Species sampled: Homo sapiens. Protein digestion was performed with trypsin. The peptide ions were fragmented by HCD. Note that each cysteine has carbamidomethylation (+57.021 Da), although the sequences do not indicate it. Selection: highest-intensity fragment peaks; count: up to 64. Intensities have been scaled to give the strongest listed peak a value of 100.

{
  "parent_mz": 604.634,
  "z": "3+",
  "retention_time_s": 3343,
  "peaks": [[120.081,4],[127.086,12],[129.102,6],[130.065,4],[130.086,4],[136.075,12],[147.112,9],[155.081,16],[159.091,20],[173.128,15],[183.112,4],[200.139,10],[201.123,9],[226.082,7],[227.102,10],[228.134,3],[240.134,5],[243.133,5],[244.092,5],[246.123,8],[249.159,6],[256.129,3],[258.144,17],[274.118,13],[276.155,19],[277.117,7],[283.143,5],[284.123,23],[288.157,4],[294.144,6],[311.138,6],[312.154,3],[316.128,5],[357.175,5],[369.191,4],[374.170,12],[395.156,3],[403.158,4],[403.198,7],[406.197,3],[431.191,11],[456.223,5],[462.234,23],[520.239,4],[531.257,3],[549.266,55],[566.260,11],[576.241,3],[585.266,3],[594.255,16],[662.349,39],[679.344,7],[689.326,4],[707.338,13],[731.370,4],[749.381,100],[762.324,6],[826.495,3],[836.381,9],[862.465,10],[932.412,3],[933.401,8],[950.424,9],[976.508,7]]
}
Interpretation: GPEFYLENISLSWEK
P(correct): 99%
PTMs: none
Monoisotopic mass: 1810.8778 Da
Backbone bonds with an ion: 13 of 14
Source protein: Testis-expressed protein 13A (TEX13A, Q9BXU3)
Location: 31-45
Organism: Homo sapiens
Residues the ladder does not order: G1-P2
Fragment matches: 120.081: imm. F, 127.086: a2+, 129.102: y1-H2O+, 130.086: y1-NH3+, 136.075: imm. Y, 147.112: y1+, 155.081: b2+, 159.091: imm. W, 173.128: int(IS-CO), 183.112: int(IS-H2O), 200.139: int(NI-CO), 201.123: int(IS), 226.082: int(EN-H2O), 227.102: int(PE), 228.134: int(NI), 243.133: int(LE), 244.092: int(EN), 246.123: int(SW-CO), 256.129: a3+, 258.144: y2-H2O+, 274.118: int(SW), 276.155: y2+, 277.117: int(EF), 283.143: int(FY-CO), 284.123: b3+, 288.157: int(SLS), 311.138: int(FY), 316.128: int(WE), 357.175: int(LEN), 374.170: int(PEF), 403.158: int(SWE), 403.198: a4+, 406.197: int(YLE), 431.191: b4+, 462.234: y3+, 520.239: int(YLEN), 531.257: y4-H2O+, 549.266: y4+, 566.260: a5+, 576.241: b5-H2O+, 594.255: b5+, 662.349: y5+, 679.344: a6+, 689.326: b6-H2O+, 707.338: b6+, 731.370: y6-H2O+, 749.381: y6+, 836.381: b7+, 862.465: y7+, 932.412: b8-H2O+, 933.401: b8-NH3+, 950.424: b8+, 976.508: y8+